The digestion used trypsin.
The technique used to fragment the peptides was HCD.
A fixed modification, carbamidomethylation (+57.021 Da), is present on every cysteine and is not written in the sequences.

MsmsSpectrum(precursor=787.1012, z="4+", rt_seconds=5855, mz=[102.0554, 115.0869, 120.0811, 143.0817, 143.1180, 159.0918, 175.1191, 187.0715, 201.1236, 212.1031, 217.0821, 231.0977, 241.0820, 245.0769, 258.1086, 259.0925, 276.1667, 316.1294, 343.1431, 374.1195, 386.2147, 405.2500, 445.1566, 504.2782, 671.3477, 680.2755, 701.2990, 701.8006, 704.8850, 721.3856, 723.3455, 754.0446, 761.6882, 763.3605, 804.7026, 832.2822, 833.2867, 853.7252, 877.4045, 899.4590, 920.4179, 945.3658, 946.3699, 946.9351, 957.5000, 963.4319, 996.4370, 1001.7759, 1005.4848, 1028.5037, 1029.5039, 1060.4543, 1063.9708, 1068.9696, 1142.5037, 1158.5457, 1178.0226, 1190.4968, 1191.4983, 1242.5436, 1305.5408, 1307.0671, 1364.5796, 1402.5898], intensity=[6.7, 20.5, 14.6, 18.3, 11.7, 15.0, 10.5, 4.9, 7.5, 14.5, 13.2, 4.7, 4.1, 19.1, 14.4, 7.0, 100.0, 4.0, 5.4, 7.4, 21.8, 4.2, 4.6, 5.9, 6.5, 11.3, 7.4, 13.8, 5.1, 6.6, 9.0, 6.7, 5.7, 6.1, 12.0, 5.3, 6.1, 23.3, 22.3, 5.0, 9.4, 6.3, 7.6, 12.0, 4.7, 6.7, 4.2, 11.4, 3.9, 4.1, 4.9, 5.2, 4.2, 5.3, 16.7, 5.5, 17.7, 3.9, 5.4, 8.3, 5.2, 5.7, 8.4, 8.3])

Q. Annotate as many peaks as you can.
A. y1 = 175.1191; y2 = 276.1667; y4 = 504.2782; y7 = 763.3605; y9 = 1005.4848; y18+++ = 723.3455; y19+++ = 761.6882; y20+++ = 804.7026; y21+++ = 853.7252; y22+++ = 877.4045; y23+++ = 920.4179; y24+++ = 963.4319; y25+++ = 1001.7759; b2 = 143.0817; b3 = 258.1086; a2 = 115.0869; internal AD = 187.0715; internal SE = 217.0821; internal EE-CO = 231.0977; internal EE-H2O = 241.0820; internal DE = 245.0769; internal EE = 259.0925; internal DEE = 374.1195; internal ADEE = 445.1566; imm E = 102.0554; imm F = 120.0811

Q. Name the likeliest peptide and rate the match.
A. AADEEAFEDNSEEYIRRDLEGSDIDTR - 0.99

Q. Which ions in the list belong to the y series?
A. y1, y2, y4, y7, y9, y18, y19, y20, y21, y22, y23, y24 and y25.